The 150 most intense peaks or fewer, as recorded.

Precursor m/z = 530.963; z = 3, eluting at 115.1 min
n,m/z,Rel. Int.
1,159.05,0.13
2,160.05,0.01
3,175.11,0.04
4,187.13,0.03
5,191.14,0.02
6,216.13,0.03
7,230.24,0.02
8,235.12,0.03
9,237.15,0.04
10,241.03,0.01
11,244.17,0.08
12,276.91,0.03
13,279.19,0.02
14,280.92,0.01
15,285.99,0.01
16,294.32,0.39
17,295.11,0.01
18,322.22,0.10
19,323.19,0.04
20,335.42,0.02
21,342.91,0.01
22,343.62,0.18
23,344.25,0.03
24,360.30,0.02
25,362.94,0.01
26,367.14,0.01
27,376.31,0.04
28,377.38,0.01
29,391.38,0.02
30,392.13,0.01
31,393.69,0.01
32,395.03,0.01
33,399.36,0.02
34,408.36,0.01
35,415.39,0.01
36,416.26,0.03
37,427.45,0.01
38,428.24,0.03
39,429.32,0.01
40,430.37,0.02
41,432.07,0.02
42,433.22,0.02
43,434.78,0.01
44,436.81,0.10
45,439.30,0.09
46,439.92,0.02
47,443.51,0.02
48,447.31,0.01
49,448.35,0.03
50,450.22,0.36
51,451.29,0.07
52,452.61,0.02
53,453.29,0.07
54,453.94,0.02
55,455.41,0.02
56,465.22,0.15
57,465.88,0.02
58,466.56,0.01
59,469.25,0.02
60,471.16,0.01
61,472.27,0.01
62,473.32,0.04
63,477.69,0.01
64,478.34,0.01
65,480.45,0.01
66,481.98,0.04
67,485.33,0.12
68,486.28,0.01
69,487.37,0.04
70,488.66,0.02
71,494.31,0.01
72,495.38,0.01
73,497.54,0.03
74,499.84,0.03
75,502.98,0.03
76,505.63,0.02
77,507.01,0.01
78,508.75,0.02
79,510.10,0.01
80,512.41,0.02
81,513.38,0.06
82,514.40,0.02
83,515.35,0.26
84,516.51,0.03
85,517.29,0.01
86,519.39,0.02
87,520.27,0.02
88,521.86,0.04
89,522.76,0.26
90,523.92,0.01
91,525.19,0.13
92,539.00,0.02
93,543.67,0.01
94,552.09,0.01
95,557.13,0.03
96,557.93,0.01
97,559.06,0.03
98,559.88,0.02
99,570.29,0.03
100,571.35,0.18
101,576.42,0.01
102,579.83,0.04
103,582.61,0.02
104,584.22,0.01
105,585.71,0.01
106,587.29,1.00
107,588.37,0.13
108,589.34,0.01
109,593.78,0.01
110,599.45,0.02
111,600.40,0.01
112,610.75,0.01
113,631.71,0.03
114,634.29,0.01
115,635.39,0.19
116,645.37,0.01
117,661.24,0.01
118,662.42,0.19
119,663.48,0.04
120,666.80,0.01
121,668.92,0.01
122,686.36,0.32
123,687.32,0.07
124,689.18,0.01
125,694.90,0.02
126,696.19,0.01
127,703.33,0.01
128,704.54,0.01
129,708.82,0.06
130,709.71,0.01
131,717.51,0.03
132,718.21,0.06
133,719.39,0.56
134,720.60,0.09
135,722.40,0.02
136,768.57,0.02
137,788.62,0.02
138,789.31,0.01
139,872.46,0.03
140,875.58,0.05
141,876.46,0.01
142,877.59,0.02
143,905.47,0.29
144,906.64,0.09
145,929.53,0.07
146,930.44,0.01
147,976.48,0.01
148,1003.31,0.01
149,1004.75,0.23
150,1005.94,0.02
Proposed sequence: [+229.1629]-VSVFGWVHQFR (99%)
Modifications: a TMT 6/10/11-plex tag on the N-terminus
Elemental formula: C74[13C]4H112N19[15N]O16
Share of listed intensity explained: 62%
Bond coverage: 9 of 10
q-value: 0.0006
Source protein: asparagine--tRNA ligase (PAPYR_7293, A0ABQ8UDE5)
Location: 123-133
Residues whose order the peaks leave open: V1-S2
Marked peaks:
  587.29 y4+
  719.39 b5+
  294.32 y4++
  450.22 y3+
  686.36 y5+
  905.47 b6+
  515.35 b3+
  635.39 b9++
  662.42 b4+
  343.62 y5++
  571.35 b8++
  465.22 y7++
  525.19 prec-H2O+++
  159.05 immonium W
  436.81 y6++
  322.22 y2+
  906.64 b6+ M+1
  453.29 b6++
  451.29 y3+ M+1
  929.53 y7+
  687.32 y5+ M+1
  487.37 a3+
  663.48 b4+ M+1
  175.11 y1+
  872.46 y6+
  516.51 b3+ M+1
  416.26 b2+
  570.29 y4-NH3+
  930.44 y7+ M+1

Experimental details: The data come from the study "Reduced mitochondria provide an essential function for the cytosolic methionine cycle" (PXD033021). Source species: Paratrimastix pyriformis. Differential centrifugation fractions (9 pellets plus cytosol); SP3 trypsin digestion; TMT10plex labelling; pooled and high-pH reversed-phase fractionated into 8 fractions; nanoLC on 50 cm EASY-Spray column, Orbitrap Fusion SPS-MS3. Sample conditions: material: cells; tmt channels: differential centrifugation subcellular fractions (LOPIT). Proteins were digested with trypsin. The fragmentation method was CID, and the measurements were made on Orbitrap Fusion. Fragment masses are of low resolution, good to about 0.5 m/z.